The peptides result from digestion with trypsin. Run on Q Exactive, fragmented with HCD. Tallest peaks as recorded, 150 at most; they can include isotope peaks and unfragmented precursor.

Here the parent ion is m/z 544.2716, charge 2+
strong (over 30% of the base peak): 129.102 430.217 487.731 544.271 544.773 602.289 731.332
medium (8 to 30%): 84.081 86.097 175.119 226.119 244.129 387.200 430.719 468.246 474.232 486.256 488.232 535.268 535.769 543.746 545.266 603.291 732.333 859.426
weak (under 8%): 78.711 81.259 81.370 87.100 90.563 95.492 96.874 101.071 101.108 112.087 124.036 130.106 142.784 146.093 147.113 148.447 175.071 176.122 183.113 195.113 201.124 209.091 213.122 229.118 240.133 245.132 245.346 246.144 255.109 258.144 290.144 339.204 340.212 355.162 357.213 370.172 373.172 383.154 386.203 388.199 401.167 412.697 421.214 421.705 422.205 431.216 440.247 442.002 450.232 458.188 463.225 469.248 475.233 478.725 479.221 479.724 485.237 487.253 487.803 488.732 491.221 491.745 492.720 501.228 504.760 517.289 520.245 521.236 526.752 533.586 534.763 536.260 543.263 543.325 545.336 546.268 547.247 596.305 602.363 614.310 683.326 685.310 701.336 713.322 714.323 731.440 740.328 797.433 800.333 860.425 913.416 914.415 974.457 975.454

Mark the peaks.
{"175.119": "y1+", "290.144": "y2+", "387.200": "y3+", "474.232": "y4+", "602.289": "y6+", "731.332": "y7+", "859.426": "y8+", "430.217": "y8++", "974.457": "y9+", "487.731": "y9++", "229.118": "b2+", "357.213": "b3+", "486.256": "b4+", "614.310": "b6+", "370.172": "y3-NH3+", "713.322": "y7-H2O+", "421.214": "y8-H2O++", "421.705": "y8-NH3++", "478.725": "y9-H2O++", "339.204": "b3-H2O+", "468.246": "b4-H2O+", "596.305": "b6-H2O+", "201.124": "a2+", "535.268": "precursor-H2O++", "544.271": "precursor++", "240.133": "KE-H2O internal", "244.129": "DK internal", "258.144": "KE internal", "355.162": "DKE-H2O internal", "373.172": "DKE internal", "386.203": "KEGA internal", "84.081": "K-NH3 immonium", "86.097": "L/I immonium", "101.108": "K immonium", "112.087": "R-NH3 immonium", "87.100": "L/I immonium isotope", "176.122": "y1+ isotope", "245.132": "DK internal isotope", "388.199": "y3+ isotope", "422.205": "y8-NH3++ isotope", "430.719": "y8++ isotope", "469.248": "b4-H2O+ isotope", "475.233": "y4+ isotope", "488.232": "y9++ isotope", "488.732": "y9++ 2nd isotope", "535.769": "precursor-H2O++ isotope", "544.773": "precursor++ isotope", "603.291": "y6+ isotope", "714.323": "y7-H2O+ isotope", "732.333": "y7+ isotope", "860.425": "y8+ isotope", "975.454": "y9+ isotope"}

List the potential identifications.
IDKEGASPDR [secure]

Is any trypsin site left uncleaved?
n = 1; after K3.

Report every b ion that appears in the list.
b2, b3, b4 and b6.

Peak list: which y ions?
y1, y2, y3, y4, y6, y7, y8 and y9.

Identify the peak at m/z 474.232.
The identity of the m/z 474.232 peak is y4+: the last 4 residues (SPDR), charge 1+.